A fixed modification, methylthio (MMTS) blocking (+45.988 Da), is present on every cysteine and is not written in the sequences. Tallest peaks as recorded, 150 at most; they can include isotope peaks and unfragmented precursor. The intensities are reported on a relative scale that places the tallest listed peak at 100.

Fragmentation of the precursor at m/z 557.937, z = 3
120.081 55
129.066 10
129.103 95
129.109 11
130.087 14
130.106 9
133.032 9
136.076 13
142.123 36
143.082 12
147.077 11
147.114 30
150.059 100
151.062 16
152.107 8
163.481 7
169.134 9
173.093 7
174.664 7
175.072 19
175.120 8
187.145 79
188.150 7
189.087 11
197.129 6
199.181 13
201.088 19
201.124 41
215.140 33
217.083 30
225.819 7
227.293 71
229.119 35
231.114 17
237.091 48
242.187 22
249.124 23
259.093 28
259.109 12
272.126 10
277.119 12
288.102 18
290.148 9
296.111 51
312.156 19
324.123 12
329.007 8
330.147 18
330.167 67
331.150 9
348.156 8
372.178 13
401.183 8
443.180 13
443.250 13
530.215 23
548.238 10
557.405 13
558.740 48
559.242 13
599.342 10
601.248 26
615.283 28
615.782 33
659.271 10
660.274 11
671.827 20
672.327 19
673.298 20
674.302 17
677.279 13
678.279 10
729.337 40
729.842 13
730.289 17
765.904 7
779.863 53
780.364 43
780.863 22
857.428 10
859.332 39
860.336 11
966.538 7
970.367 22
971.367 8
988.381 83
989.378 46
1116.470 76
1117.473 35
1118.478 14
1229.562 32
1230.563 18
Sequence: ITDIIKEEEASFCK - 99%
Intensity explained: 64%
Backbone bonds with an ion: 13 of 13
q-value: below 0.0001
Order not shown by the fragments: none
Interpreted peaks:
m/z 120.081: immonium F
m/z 129.103: y1-H2O+
m/z 130.087: y1-NH3+
m/z 130.106: y1-H2O+ isotope
m/z 147.114: y1+
m/z 173.093: int(EA-CO)
m/z 187.145: a2+
m/z 188.150: a2+ isotope
m/z 189.087: int(TD-CO)
m/z 197.129: b2-H2O+
m/z 201.088: int(EA)
m/z 201.124: int(DI-CO)
m/z 215.140: b2+
m/z 217.083: int(TD)
m/z 229.119: int(DI)
m/z 242.187: int(IK)
m/z 259.093: int(EE)
m/z 296.111: y2+
m/z 312.156: b3-H2O+
m/z 330.167: b3+
m/z 443.180: y3+
m/z 443.250: b4+
m/z 530.215: y4+
m/z 601.248: y5+
m/z 615.283: y10++
m/z 615.782: y10++ isotope
m/z 671.827: y11++
m/z 672.327: y11++ isotope
m/z 729.337: y12++
m/z 729.842: y12++ isotope
m/z 730.289: y6+
m/z 779.863: y13++
m/z 780.364: y13++ isotope
m/z 780.863: y13++ 2nd isotope
m/z 859.332: y7+
m/z 860.336: y7+ isotope
m/z 970.367: y8-H2O+
m/z 971.367: y8-H2O+ isotope
m/z 988.381: y8+
m/z 989.378: y8+ isotope
m/z 1116.470: y9+
m/z 1117.473: y9+ isotope
m/z 1118.478: y9+ 2nd isotope
m/z 1229.562: y10+
m/z 1230.563: y10+ isotope

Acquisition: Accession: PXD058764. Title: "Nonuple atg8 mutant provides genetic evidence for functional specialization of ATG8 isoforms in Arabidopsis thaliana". Biological source: Arabidopsis thaliana. Sample details: strain: Col-0; material: seedlings, 7-day-old; extract: streptavidin pull-down of biotinylated proteins, on-bead trypsin digest. Protein digestion was performed with trypsin. Acquisition details: instrument Orbitrap Exploris 480, fragmentation HCD.